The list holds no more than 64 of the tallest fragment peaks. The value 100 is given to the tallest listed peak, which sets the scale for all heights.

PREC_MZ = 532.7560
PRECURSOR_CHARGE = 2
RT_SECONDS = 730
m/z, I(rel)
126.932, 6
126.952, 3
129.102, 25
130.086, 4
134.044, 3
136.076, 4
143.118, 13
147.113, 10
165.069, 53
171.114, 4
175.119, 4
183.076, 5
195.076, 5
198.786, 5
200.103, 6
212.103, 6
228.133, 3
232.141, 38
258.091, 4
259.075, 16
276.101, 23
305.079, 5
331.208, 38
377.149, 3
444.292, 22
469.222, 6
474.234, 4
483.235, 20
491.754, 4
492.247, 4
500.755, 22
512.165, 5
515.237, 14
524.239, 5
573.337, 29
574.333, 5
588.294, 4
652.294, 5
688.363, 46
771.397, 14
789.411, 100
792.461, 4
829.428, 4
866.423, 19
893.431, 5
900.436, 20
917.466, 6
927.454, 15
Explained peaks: 175.119: y1+; 232.141: y2+; 331.208: y3+; 444.292: y4+; 573.337: y5+; 688.363: y6+; 789.411: y7+; 917.466: y8+; 276.101: b2+; 377.149: b3+; 771.397: y7-H2O+; 900.436: y8-NH3+; 212.103: b2-CH4SO+; 258.091: b2-H2O+; 259.075: b2-NH3+; 500.755: precursor-CH4SO++; 524.239: precursor-NH3++
Shortlist: {"M(+15.99)QTDEIVGR": 0.99}
PTMs: oxidation on M1
Monoisotopic mass: 1063.4968 Da
Mass error: +0.6 ppm
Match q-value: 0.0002

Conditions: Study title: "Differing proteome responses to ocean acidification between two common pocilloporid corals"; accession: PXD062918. The biological material was derived from Stylophora pistillata. Conditions of this sample: material: whole body tissue; treatment: seawater pCO2 ~940 ppm; time: 62 days; medium: seawater at 28 C; method: Q Exactive HF, label-free. The digest was prepared with trypsin. Fragmentation mode: HCD.